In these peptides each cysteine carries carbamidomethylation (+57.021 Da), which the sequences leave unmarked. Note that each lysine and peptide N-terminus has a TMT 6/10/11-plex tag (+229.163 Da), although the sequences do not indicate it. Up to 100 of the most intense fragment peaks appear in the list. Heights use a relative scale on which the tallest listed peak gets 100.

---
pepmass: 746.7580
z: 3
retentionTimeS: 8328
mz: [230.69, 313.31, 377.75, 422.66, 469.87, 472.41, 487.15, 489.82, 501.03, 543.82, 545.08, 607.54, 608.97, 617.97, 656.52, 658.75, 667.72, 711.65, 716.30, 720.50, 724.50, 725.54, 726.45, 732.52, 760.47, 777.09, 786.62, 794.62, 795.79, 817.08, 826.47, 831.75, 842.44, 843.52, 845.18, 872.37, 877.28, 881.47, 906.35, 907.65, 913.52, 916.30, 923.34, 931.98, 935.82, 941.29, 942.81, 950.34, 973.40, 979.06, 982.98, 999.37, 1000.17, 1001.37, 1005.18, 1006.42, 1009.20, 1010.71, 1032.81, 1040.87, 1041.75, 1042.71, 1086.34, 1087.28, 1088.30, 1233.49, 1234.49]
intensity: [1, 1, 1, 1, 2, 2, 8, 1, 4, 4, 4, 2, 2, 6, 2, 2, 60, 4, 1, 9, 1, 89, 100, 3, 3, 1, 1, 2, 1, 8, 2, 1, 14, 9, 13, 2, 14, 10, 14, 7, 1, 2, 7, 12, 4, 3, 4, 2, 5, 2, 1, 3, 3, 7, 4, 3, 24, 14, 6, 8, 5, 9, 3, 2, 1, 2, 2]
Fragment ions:
m/z 543.82: y8(2+)
m/z 881.47: y14(2+)
m/z 931.98: y15(2+)
m/z 720.50: b4
m/z 906.35: b6
m/z 877.28: b12(2+)
m/z 1032.81: b15(2+)
m/z 826.47: y5-17
Candidates:
1. M(ox)TELADVFSGVKPLTR - high, 99%
Molecular formula: C94[13C]8H170N22[15N]2O29S | Monoisotopic mass: 2237.2495 Da | Matched intensity: 13% | Cleavages seen: 7 of 15 | Source protein: WASH complex subunit 5 (WASHC5, Q12768) | Order not shown by the fragments: E3-L4, A5-D6, V7-F8, S9-K12, P13-T15

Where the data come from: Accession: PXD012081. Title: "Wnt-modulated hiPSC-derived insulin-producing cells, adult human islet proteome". The biological material was derived from Homo sapiens. Proteolysis: trypsin. The instrument in this experiment was Orbitrap Fusion; ions were fragmented by CID. Low-resolution MS/MS; allow 0.5 m/z on fragment masses.